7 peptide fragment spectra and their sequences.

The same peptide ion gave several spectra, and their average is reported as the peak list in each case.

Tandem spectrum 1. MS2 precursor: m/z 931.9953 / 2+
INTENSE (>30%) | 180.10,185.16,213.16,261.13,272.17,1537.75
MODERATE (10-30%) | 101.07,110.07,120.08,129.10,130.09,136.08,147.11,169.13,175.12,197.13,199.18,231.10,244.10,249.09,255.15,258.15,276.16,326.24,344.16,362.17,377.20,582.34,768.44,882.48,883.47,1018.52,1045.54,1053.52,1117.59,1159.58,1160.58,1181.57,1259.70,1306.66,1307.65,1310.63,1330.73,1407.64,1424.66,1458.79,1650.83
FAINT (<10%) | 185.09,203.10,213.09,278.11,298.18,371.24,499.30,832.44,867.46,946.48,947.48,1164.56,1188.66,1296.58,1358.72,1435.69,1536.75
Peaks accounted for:
immonium Q 101.07
y1-H2O 129.10
y1-NH3 130.09
y1 147.11
a2 185.16
internal TE-CO 203.10
internal TE-H2O 213.09
b2 213.16
internal TE 231.10
y2-H2O 258.15
y2 276.16
b3 326.24
y3 377.20
b9 1018.52
y10 1053.52
b10 1117.59
y11-NH3 1164.56
y11 1181.57
y12 1310.63
a13 1330.73
b13 1358.72
y13-NH3 1407.64
y13 1424.66
y14 1537.75
y15 1650.83
Candidate: VILLNEQGEVVAAQTEK and a sodium ion in place of a proton (+21.982 Da), position not fixed by the fragments
Confidence: high
Also possible: nothing close
Organism: Escherichia coli

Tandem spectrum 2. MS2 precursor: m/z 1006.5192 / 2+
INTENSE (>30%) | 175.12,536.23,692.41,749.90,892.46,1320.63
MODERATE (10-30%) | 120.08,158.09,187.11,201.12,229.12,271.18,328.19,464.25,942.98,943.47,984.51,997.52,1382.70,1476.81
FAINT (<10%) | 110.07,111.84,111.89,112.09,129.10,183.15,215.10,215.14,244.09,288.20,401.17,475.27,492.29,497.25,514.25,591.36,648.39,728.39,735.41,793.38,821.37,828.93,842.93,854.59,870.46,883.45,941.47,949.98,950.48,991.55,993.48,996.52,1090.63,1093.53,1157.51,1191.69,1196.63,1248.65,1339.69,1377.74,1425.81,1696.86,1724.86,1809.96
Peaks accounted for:
immonium R-NH3 112.09
immonium F 120.08
y1-NH3 158.09
y1 175.12
internal DV-CO 187.11
a2 201.12
internal DV 215.10
b2 229.12
y2-NH3 271.18
y2 288.20
b3 328.19
y4-NH3 475.27
y4 492.29
b5 536.23
y5 591.36
y6 692.41
a8 793.38
b8 821.37
y16^2+ 842.93
y17-H2O^2+ 883.45
y17^2+ 892.46
y18-NH3^2+ 941.47
y18^2+ 949.98
y18^2+ isotope 950.48
y9 991.55
precursor-H2O^2+ 997.52
y10 1090.63
y11 1191.69
b13 1320.63
y13 1377.74
y14 1476.81
a17 1696.86
b17 1724.86
Candidate: IDVADVGETVLADTVGFIR, carrying a sodium ion in place of a proton (+21.982 Da) at an undetermined site
Confidence: high
Also possible: nothing close
Organism: Escherichia coli

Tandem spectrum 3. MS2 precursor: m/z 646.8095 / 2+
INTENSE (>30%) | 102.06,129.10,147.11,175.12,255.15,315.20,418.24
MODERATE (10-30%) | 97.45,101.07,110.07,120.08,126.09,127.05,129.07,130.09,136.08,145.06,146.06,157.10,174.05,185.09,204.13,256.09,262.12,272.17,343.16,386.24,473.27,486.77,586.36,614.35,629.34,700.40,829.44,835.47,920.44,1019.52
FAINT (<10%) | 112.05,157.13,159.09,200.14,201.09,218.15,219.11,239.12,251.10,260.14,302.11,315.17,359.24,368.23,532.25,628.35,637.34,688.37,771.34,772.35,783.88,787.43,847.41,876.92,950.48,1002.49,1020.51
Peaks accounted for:
immonium E 102.06
b2-H2O 127.05
y1-H2O 129.10
y1-NH3 130.09
b2 145.06
y1 147.11
immonium W 159.09
y2-H2O 200.14
y2 218.15
b3-H2O 256.09
internal NLS 315.17
y3 315.20
y4-H2O 368.23
y4 386.24
y5 473.27
y6 586.36
y7 700.40
y8 829.44
y9-NH3 1002.49
y9 1019.52
y9 isotope 1020.51
Candidate: GSEW[Trp->Kynurenin]ENLSAPAK
Confidence: high
Also possible: nothing close
Mods: oxidation to kynurenine on W4
Organism: Escherichia coli

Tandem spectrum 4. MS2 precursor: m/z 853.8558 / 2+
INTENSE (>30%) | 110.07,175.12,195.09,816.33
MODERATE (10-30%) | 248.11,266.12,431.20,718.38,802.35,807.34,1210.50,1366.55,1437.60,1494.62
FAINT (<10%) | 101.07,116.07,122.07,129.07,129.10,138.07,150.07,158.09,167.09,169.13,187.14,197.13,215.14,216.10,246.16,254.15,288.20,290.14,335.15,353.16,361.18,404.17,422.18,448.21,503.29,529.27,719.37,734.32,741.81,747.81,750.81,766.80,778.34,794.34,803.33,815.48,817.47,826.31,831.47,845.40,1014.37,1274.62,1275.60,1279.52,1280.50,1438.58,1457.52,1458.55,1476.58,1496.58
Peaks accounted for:
internal GA-CO 101.07
immonium H 110.07
internal GA 129.07
y1-NH3 158.09
a2 167.09
internal PV-CO 169.13
y1 175.12
b2 195.09
internal PV 197.13
internal GAS 216.10
b3-H2O 248.11
internal PVG 254.15
b3 266.12
y2 290.14
b4-H2O 335.15
b4 353.16
y3 361.18
y4 448.21
y15-H2O^2+ 747.81
b16^2+ 766.80
y7 794.34
y15-H2O 1494.62
Candidate: HGASCPVGM[Oxidation]GVSC[Carbamidomethyl]SADR
Confidence: high
Also possible: nothing close
Mods: oxidation on M9 and carbamidomethylation on C13

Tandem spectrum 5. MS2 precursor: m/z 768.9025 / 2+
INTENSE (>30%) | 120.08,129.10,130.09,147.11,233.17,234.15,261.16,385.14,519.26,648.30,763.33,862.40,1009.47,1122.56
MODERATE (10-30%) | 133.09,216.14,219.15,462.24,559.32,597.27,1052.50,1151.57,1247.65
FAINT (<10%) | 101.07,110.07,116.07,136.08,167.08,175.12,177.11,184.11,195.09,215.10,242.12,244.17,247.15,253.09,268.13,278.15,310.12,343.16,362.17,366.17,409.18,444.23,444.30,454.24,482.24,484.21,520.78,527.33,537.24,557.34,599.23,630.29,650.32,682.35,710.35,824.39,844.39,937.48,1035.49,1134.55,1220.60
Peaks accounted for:
immonium F 120.08
y1-H2O 129.10
y1-NH3 130.09
y1 147.11
internal VD 215.10
internal FV-CO 219.15
internal IF-CO 233.17
internal GPS 242.12
internal FV 247.15
internal IF 261.16
y2 278.15
internal FVD 362.17
y4-H2O 444.23
y4 462.24
y5 519.26
y6-H2O 630.29
y6 648.30
y7 763.33
y8-H2O 844.39
y8 862.40
y9 1009.47
y10 1122.56
Candidate: VTK[hydroxyisobutyryl]IFVDEGPSMK
Confidence: high
Also possible: nothing close
Mods: hydroxyisobutyrylation on K3
Organism: Escherichia coli

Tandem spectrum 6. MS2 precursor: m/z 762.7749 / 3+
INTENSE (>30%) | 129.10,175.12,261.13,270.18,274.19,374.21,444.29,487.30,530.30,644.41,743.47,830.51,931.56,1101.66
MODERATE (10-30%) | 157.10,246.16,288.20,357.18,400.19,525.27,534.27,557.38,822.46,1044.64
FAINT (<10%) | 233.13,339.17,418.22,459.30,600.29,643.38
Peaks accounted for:
a1 129.10
b1 157.10
y1 175.12
internal IM[Oxidation]-CO 233.13
internal IM[Oxidation] 261.13
b2 270.18
y2 288.20
internal PTGT 357.18
internal IM[Oxidation]L 374.21
y4 444.29
internal IM[Oxidation]LI 487.30
b4 530.30
y5 557.38
b5 643.38
y6 644.41
y7 743.47
y17^2+ 822.46
y8 830.51
y9 931.56
y10 1044.64
y11 1101.66
Candidate: [Carbamyl]-IIM[Oxidation]LIPTGTSVGLTSVSLGVIR
Confidence: high
Also possible: nothing close
Mods: carbamylation on the N-terminus and oxidation on M3
Organism: Escherichia coli

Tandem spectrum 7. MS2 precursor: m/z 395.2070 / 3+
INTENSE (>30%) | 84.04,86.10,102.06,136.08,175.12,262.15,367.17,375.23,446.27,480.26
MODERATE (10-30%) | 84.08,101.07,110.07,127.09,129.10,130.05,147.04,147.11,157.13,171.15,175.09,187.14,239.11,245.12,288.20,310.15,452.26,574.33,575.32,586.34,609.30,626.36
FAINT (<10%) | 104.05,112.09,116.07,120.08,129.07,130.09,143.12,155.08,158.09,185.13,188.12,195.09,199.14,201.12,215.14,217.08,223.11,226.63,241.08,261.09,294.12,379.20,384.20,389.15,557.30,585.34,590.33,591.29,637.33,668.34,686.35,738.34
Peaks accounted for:
immonium E-H2O 84.04
immonium L/I 86.10
internal AG-CO 101.07
immonium E 102.06
immonium H 110.07
immonium R-NH3 112.09
internal AG 129.07
internal AI-CO 157.13
y1-NH3 158.09
y1 175.12
internal AI 185.13
y3^2+ 188.12
internal IS 201.12
b2 239.11
y2-NH3 245.12
y2 262.15
b3 310.15
b4 367.17
y3 375.23
y4 446.27
a5 452.26
b5 480.26
y5-H2O 557.30
y5 575.32
b6-H2O 591.29
b6 609.30
y6-H2O 686.35
b7 738.34
Candidate: THAGIEQ[Deamidated]AISR
Confidence: high
Also possible: nothing close
Mods: deamidation on Q7
Organism: Escherichia coli

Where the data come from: Biological source: Escherichia coli. Note that fragmentation was by HCD.